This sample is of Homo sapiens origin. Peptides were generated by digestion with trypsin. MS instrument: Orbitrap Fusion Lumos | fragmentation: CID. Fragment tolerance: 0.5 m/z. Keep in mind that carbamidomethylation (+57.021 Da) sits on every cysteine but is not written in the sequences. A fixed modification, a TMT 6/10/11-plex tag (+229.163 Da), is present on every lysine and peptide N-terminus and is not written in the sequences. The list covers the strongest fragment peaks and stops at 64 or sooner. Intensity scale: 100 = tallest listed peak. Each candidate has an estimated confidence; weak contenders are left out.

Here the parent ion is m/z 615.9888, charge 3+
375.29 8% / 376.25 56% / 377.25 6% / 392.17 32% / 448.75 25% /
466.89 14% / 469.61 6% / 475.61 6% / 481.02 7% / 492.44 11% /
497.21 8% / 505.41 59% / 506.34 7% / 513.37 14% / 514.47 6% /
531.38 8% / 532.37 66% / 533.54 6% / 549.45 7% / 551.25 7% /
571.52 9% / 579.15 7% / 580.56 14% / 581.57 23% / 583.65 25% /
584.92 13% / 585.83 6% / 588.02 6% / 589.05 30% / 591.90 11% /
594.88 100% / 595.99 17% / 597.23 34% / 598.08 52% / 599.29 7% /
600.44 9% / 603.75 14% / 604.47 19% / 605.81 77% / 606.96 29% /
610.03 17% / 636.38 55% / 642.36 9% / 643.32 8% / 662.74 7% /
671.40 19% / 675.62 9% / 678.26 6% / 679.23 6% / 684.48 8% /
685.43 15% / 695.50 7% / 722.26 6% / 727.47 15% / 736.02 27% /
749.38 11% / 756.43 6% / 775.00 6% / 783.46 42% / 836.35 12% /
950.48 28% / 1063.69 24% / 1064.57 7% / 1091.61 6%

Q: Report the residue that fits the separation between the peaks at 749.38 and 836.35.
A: The spacing comes out at 86.97. That corresponds to serine (S), residue mass 87.03.

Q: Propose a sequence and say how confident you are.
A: YVEQSNLM[+15.9949]MEK, probability 0.98

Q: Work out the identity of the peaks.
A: 376.25 y1, 377.25 y1 isotope, 392.17 y4^2, 448.75 y5^2, 466.89 b6-H2O^2, 492.44 b2, 505.41 y2, 506.34 y2 isotope, 532.37 b7^2, 549.45 y7^2, 604.47 y8-H2O^2, 605.81 b8^2, 610.03 p-H2O^3, 636.38 y3, 671.40 b9^2, 727.47 y10^2, 736.02 b10^2, 749.38 b4, 783.46 y4, 836.35 b5, 950.48 b6, 1063.69 b7, 1064.57 b7 isotope

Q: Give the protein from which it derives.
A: FK506-binding protein 15 (FKBP15, Q5T1M5), residues 605 to 615.